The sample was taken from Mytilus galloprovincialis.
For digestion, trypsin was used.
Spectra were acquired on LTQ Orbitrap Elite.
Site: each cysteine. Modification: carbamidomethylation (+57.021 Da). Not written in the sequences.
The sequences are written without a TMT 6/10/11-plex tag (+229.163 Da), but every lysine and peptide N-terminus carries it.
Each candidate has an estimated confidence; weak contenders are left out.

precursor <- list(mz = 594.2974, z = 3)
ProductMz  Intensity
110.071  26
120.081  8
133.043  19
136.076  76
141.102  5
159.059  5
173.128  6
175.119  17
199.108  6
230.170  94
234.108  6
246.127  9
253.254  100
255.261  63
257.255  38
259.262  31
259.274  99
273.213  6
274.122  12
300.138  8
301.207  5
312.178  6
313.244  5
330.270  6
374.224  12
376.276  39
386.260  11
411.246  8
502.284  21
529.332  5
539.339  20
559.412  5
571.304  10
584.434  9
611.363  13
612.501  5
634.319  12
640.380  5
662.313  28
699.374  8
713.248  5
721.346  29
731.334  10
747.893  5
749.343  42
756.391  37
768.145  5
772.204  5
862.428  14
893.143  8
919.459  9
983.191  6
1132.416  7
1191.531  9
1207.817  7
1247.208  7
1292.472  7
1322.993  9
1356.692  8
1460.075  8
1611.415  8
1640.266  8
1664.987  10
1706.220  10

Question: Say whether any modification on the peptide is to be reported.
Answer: No, none to report.

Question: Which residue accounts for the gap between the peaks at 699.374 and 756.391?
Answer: Here the gap is 57.017, a match for glycine (G) with its residue mass of 57.021.

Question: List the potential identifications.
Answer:
#1 GSAGCSLYGCYK (prob. 0.99)

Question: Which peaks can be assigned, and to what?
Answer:
tag ion: 230.170
imm Y: 136.076
b6: 749.343
y1: 376.276
y4: 756.391
a6: 721.346
b5: 662.313
b4: 502.284
y2: 539.339
imm C(cam): 133.043
b7: 862.428
a5: 634.319
b2: 374.224
b6-H2O: 731.334
y5: 919.459
y3: 699.374

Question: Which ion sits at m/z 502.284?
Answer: m/z 502.284, ion b4, the first 4 residues (GSAG), charge 1+.

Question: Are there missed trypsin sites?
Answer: Zero.

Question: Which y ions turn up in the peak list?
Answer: y1, y2, y3, y4 and y5.